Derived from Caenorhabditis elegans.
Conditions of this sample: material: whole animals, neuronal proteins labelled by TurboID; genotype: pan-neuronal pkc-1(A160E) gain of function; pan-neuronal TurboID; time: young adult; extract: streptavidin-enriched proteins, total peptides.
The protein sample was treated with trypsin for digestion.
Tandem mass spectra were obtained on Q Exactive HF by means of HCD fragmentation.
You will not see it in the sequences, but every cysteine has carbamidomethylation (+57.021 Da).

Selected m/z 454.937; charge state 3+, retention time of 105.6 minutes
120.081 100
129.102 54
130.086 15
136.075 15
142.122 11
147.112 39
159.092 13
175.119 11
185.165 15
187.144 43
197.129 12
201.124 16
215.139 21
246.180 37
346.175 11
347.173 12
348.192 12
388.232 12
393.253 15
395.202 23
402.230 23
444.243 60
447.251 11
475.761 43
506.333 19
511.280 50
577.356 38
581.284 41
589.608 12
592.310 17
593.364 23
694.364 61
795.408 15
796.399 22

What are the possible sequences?
#1 KTDVINVSIFVK	0.99

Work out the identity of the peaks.
ion	m/z
imm(F)	120.08
y1-H2O+	129.10
y1-NH3+	130.09
y1+	147.11
y3++	197.13
y2+	246.18
int(SIF)	348.19
y3+	393.25
b4+	444.24
y4+	506.33
y5+	593.36

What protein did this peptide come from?
Acetyl-CoA carboxylase (pod-2, H2L0M0), residues 1184 to 1195.